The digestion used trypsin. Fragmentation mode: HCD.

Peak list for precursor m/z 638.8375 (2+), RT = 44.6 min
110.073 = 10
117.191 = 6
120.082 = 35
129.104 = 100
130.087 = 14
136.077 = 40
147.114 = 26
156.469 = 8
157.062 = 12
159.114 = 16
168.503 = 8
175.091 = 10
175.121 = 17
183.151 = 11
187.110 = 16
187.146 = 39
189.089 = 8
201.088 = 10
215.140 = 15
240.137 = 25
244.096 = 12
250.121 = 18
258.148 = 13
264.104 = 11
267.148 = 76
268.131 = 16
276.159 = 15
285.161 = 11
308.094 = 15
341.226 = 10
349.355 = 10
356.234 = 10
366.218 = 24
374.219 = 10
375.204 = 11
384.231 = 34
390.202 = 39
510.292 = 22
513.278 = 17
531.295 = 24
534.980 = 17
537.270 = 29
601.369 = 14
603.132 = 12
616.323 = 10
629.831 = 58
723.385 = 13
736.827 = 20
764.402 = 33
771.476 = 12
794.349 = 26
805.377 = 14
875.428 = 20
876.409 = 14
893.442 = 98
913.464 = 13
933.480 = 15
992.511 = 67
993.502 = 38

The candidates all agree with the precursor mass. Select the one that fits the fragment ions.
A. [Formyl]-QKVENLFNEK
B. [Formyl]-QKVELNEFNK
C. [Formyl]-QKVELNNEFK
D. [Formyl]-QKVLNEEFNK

Answer: A ([Formyl]-QKVENLFNEK).

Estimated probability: 90%
Ions assigned: Imm-F (120.082); y1-H2O (129.104); y1-NH3 (130.087); y1 (147.114); b1 (157.062); int EN (244.096); y2-H2O (258.148); b2-H2O (267.148); b2-NH3 (268.131); y2 (276.159); b2 (285.161); a3 (356.234); b3-H2O (366.218); int NLF (375.204); b3 (384.231); y3 (390.202); b4 (513.278); y4 (537.270); p-H2O^2 (629.831); b6-NH3 (723.385); y6 (764.402); y7-H2O (875.428); y7-NH3 (876.409); y7 (893.442); y8 (992.511)